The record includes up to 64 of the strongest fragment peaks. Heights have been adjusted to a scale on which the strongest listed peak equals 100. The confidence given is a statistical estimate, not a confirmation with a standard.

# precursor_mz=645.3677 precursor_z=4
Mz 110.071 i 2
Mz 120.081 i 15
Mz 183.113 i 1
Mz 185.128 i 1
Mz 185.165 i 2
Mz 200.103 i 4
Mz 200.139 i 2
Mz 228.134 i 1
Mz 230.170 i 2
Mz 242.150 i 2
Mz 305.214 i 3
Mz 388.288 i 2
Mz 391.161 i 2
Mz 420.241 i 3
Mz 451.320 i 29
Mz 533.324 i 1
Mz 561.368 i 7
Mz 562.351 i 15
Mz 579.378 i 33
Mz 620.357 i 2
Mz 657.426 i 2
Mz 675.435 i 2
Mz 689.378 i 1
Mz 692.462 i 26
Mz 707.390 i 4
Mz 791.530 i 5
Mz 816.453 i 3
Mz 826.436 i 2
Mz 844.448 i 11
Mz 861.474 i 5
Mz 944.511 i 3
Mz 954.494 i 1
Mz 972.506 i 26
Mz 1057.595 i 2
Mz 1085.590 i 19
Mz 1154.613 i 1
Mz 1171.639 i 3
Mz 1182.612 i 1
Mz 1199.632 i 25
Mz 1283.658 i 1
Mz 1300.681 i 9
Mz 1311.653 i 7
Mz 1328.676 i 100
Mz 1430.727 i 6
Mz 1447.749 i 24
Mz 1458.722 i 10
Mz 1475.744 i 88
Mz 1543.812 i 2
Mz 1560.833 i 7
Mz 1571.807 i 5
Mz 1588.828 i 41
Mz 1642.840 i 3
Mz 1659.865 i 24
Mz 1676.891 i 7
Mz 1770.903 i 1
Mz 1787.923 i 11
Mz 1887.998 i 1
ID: (+304.21)-DLSSHQLNEFLAQVLQK(+304.21) 0.99
Monoisotopic mass: 2577.4412 Da; Precursor mass error: +0.2 ppm; Bond coverage: 16 of 16; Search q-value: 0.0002; Protein match: Leukotriene A-4 hydrolase (Lta4h, P30349); Location: 494-510
Assigned peaks:
Mz 110.071 i 2 ion imm. H
Mz 120.081 i 15 ion imm. F
Mz 183.113 i 1 ion unassigned
Mz 185.128 i 1 ion LA internal
Mz 185.165 i 2 ion unassigned
Mz 200.103 i 4 ion AQ internal
Mz 200.139 i 2 ion LN-CO internal
Mz 228.134 i 1 ion LN internal
Mz 230.170 i 2 ion unassigned
Mz 242.150 i 2 ion QL internal
Mz 305.214 i 3 ion whole tag
Mz 388.288 i 2 ion unassigned
Mz 391.161 i 2 ion NEF internal
Mz 420.241 i 3 ion b1
Mz 451.320 i 29 ion y1
Mz 533.324 i 1 ion b2
Mz 561.368 i 7 ion y2-H2O
Mz 562.351 i 15 ion y2-NH3
Mz 579.378 i 33 ion y2
Mz 620.357 i 2 ion b3
Mz 657.426 i 2 ion unassigned
Mz 675.435 i 2 ion y3-NH3
Mz 689.378 i 1 ion b4-H2O
Mz 692.462 i 26 ion y3
Mz 707.390 i 4 ion b4
Mz 791.530 i 5 ion y4
Mz 816.453 i 3 ion a5
Mz 826.436 i 2 ion b5-H2O
Mz 844.448 i 11 ion b5
Mz 861.474 i 5 ion unassigned
Mz 944.511 i 3 ion a6
Mz 954.494 i 1 ion b6-H2O
Mz 972.506 i 26 ion b6
Mz 1057.595 i 2 ion a7
Mz 1085.590 i 19 ion b7
Mz 1154.613 i 1 ion unassigned
Mz 1171.639 i 3 ion a8
Mz 1182.612 i 1 ion b8-NH3
Mz 1199.632 i 25 ion b8
Mz 1283.658 i 1 ion unassigned
Mz 1300.681 i 9 ion a9
Mz 1311.653 i 7 ion b9-NH3
Mz 1328.676 i 100 ion b9
Mz 1430.727 i 6 ion unassigned
Mz 1447.749 i 24 ion a10
Mz 1458.722 i 10 ion b10-NH3
Mz 1475.744 i 88 ion b10
Mz 1543.812 i 2 ion unassigned
Mz 1560.833 i 7 ion a11
Mz 1571.807 i 5 ion b11-NH3
Mz 1588.828 i 41 ion b11
Mz 1642.840 i 3 ion b12-NH3
Mz 1659.865 i 24 ion b12
Mz 1676.891 i 7 ion unassigned
Mz 1770.903 i 1 ion b13-NH3
Mz 1787.923 i 11 ion b13
Mz 1887.998 i 1 ion unassigned

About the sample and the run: Sample origin: Rattus norvegicus. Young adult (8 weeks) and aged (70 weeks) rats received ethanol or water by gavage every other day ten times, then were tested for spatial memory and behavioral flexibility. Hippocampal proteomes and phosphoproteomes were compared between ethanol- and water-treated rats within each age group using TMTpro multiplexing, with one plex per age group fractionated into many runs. The sample: material: hippocampus; time: young adult (8 weeks old at start); tmt mix: ethanol gavage and water gavage rats; fraction: 16. Protease: trypsin. The instrument was Q Exactive HF.